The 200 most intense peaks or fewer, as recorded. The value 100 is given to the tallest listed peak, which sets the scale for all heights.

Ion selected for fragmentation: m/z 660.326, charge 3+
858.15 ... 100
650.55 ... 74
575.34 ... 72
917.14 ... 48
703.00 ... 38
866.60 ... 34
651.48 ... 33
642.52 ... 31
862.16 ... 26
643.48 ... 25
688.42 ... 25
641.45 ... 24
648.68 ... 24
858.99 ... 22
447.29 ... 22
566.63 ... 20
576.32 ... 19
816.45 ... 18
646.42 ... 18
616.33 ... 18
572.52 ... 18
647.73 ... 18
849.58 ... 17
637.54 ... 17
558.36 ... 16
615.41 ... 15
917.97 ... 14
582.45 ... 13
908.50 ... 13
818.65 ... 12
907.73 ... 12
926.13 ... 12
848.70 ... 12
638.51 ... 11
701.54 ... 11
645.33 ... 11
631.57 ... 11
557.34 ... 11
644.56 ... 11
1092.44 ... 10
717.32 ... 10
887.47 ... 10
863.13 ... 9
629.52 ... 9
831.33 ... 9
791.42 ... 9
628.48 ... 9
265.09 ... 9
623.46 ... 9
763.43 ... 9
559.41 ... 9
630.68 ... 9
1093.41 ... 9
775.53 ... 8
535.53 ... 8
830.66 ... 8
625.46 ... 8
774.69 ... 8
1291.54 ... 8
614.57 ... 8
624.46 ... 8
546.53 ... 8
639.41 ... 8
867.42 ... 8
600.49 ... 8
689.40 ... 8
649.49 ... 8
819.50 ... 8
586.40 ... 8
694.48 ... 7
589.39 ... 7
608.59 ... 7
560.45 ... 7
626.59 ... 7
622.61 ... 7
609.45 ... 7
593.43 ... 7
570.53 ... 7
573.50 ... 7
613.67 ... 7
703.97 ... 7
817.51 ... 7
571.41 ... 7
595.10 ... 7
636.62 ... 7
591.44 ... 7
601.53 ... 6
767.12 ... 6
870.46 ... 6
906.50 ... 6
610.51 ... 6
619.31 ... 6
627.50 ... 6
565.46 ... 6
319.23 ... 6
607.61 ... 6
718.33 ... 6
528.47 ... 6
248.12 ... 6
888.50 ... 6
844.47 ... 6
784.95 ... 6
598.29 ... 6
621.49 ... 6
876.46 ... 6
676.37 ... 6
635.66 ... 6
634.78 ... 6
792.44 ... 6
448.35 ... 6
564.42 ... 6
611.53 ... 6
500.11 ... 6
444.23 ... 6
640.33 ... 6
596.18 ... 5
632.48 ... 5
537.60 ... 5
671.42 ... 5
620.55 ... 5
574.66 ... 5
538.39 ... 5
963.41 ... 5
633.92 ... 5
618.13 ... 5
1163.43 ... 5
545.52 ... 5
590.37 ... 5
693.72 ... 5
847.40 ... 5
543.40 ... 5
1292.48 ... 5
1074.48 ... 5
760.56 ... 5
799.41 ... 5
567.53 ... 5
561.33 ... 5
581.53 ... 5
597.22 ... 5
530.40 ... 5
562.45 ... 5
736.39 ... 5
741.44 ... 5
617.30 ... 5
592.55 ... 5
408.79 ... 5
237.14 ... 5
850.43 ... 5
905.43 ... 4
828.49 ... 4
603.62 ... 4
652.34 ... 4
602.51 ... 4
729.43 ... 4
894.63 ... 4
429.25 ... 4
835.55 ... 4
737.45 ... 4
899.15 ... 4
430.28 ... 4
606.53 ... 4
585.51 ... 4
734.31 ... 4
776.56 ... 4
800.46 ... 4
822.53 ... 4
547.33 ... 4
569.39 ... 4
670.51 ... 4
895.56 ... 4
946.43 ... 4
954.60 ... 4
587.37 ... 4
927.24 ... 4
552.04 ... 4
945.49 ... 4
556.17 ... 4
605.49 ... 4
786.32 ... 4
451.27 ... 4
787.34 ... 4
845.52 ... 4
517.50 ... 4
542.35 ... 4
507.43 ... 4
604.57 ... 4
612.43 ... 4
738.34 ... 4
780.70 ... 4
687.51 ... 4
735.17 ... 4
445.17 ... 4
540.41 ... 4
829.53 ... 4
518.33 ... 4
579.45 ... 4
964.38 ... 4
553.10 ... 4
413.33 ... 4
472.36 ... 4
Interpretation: YTPNVTDATEAQIQQATK (prob. 99%)
Calculated mass: 1977.9643 Da
Explained intensity: 30%
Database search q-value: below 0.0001
Order not fixed by the main ion series: Y1-T2, P3-T6, A8-T9, I13-Q14
Explained peaks:
b2 265.09
y3 319.23
y4 447.29
y4 isotope 448.35
b5-H2O or y5-H2O 557.34
b5-NH3 or y5-NH3 558.36
y5 or b5 575.34
b11^2 582.45
b12-H2O^2 637.54
b12^2 646.42
b6 676.37
y6 688.42
y6 isotope 689.40
y13^2 or b13^2 703.00
a7 763.43
b7 791.42
b7 isotope 792.44
y7 816.45
y7 isotope 817.51
y16^2 858.15
b16^2 866.60
y8 887.47
y8 isotope 888.50
b17^2 917.14
b9 963.41
b9 isotope 964.38
b10 1092.44
b10 isotope 1093.41
b12 1291.54
b12 isotope 1292.48

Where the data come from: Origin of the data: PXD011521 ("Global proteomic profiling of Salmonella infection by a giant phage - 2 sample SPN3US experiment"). enzyme=trypsin. Instrument used: LTQ Orbitrap Velos. Fragment masses are of low resolution, good to about 0.5 m/z.